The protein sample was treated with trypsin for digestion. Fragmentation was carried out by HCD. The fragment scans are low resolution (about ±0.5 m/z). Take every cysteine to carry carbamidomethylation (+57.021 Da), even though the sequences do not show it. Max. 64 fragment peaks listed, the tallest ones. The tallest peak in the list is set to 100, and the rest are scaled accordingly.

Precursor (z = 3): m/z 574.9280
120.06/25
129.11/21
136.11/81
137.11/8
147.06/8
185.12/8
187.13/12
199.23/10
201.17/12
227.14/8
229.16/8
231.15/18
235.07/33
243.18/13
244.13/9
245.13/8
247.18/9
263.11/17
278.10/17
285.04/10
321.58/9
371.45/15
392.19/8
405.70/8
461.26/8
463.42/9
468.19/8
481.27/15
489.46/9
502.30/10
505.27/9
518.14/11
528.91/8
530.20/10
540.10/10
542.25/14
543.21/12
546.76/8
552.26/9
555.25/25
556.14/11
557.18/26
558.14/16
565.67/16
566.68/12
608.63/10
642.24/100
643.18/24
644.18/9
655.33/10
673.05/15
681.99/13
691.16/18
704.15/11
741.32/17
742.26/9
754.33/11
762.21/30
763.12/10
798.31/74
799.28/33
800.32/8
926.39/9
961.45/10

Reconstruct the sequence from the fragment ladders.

The precursor sits at m/z 574.9280 with charge 3+, so the neutral mass is 1721.762 Da.

y series | from C-terminus | start H2O + H+ (19.018):
y1 147.06: +128.04 = K/Q
y2 278.10: +131.04 = M
y3 392.19: +114.09 = N
y4 555.25: +163.06 = Y
y5 642.24: +86.99 = S
y6 741.32: +99.08 = V
y7 798.31: +56.99 = G
y8 961.45: +163.14 = Y
Last y ion to MH+: 761.32 = a gap, left open

Here is the b series, read from the N-terminus and starting from a proton (1.007):
b2 263.11: +262.10 = a gap that could be D + F, or D + M(+15.99), or M + M, or V + Y
b4 505.27: +242.16 = a gap that could be E + L/I, or K/Q + N
b 691.16: +185.89 = a gap that could be W, or A + D, or E + G, or S + V
b 762.21: +71.05 = A

What the steps support is (262.10 Da)(242.16 Da)(185.89 Da)AYGVSYNM(K/Q); they leave the rest open.

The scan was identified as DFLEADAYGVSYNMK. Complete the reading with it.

DF accounts for the 262.10 gap (calc. 262.095).
LE accounts for the 242.16 gap (calc. 242.127).
AD accounts for the 185.89 gap (calc. 186.064).
Total: 1721.761 Da calculated, 1721.762 Da from the precursor.

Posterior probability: 99%
Fragment assignments: 147.06 is y1+; 278.10 is y2+; 392.19 is y3+; 555.25 is y4+; 642.24 is y5+; 321.58 is y5++; 741.32 is y6+; 798.31 is y7+; 961.45 is y8+; 481.27 is y8++; 263.11 is b2+; 505.27 is b4+; 691.16 is b6+; 762.21 is b7+; 463.42 is b8++; 235.07 is a2+; 120.06 is Imm-F; 136.11 is Imm-Y; 556.14 is y4+ 13C; 643.18 is y5+ 13C; 742.26 is y6+ 13C; 763.12 is b7+ 13C; 799.28 is y7+ 13C